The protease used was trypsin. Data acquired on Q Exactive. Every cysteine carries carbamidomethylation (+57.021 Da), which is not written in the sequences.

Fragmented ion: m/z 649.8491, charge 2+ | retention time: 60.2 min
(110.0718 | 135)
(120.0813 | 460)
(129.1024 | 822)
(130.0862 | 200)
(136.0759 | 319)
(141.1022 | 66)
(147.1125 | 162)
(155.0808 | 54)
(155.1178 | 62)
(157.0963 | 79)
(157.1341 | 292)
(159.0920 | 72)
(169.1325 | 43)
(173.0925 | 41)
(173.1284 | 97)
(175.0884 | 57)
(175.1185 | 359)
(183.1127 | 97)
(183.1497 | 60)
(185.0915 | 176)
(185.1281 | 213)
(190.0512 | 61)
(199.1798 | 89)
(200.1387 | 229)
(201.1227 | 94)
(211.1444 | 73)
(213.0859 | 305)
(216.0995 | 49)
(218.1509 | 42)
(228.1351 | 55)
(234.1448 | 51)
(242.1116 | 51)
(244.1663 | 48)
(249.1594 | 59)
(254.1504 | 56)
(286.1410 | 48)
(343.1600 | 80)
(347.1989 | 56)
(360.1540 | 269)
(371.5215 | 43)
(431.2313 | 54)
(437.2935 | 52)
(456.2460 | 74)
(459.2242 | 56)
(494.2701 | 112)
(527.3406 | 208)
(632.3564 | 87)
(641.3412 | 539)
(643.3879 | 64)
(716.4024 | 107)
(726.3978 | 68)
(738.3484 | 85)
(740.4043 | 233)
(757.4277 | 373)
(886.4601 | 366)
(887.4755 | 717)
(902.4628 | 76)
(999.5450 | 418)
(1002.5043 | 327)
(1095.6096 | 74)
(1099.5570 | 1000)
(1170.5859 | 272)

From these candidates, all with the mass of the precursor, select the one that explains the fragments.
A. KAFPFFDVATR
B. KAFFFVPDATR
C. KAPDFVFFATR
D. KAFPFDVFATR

Select C (KAPDFVFFATR). Tally of matched b and y ions: 5 for A, 8 for B, 10 for C and 6 for D.

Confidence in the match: very high, 99%
Annotated peaks: imm. F (120.0813), int(AT-H2O) (155.0808), int(AT) (173.0925), y1 (175.1185), b2-NH3 (183.1127), int(PD-CO) (185.0915), b2 (200.1387), int(PD) (213.0859), y3 (347.1989), int(PDF) (360.1540), int(PDFV) (459.2242), y4 (494.2701), y5 (641.3412), y6 (740.4043), y7 (887.4755), y8 (1002.5043), y9 (1099.5570), y10 (1170.5859)